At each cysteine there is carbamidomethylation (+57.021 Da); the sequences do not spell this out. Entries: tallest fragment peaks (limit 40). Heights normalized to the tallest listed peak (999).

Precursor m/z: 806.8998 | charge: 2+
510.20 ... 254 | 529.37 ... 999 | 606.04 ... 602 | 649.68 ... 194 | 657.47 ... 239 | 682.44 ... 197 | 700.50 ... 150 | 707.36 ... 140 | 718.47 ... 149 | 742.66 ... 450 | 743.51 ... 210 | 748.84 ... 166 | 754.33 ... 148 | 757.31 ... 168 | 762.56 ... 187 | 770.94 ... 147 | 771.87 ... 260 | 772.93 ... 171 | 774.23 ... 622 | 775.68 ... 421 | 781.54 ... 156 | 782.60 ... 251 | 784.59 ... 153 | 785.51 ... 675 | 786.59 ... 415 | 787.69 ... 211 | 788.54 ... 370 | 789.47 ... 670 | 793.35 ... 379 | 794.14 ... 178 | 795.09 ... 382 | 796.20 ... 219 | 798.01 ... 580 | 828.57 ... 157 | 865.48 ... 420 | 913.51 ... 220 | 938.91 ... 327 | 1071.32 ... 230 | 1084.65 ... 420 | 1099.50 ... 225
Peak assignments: y4 = 529.37, y6 = 785.51, y10^2+ = 606.04, precursor-H2O^2+ = 798.01, b10 = 1084.65, y6 isotope = 786.59, y5 = 657.47, y7 = 913.51, b7-H2O = 682.44, y11^2+ = 649.68, b8 = 828.57, b7 = 700.50
Putative IDs:
- VTDSPSLQQQPQER - secure, 99%
Monoisotopic mass: 1611.7853 Da; Matched intensity: 39%; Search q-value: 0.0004

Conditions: The sample under study is from Selaginella moellendorffii. Conditions of this sample: run type: fraction series; material: green tissue; extract: native protein extract, size exclusion chromatography; fraction: SEC fraction 30. The protease here was trypsin. Instrument for these spectra: Orbitrap Fusion Lumos. Fragments were measured at unit resolution, so match them within 0.5 m/z.